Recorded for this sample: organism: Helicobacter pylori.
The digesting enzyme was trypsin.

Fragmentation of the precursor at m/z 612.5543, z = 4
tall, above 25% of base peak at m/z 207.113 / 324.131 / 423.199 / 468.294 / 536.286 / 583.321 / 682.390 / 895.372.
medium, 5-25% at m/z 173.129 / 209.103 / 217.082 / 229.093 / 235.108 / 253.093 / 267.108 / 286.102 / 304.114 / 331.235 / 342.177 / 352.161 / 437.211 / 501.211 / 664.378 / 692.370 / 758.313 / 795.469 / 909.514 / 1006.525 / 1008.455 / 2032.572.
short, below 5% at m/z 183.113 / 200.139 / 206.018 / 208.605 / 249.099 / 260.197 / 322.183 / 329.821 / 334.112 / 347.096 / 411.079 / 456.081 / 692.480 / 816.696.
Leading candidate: AYEHEQHISESINNIVDHAIK (confident, 99%)
Precursor mass error: +0.2 ppm
Intensity explained: 83%
Cleavages seen: 12 of 20
Annotated peaks: y2 260.197 | y3 331.235 | y4 468.294 | y5 583.321 | y6 682.390 | y7 795.469 | y8 909.514 | b2 235.108 | b4 501.211 | b6 758.313 | b7 895.372 | b8 1008.455 | y6-H2O 664.378 | y9-NH3 1006.525 | a2 207.113 | internal-HA 209.103 | internal-SE 217.082 | internal-NN 229.093 | internal-EH-H2O 249.099 | internal-DH 253.093 | internal-EH 267.108 | internal-SES-H2O 286.102 | internal-SES 304.114 | internal-DHA 324.131 | internal-INN 342.177 | internal-VDH 352.161 | internal-VDHA 423.199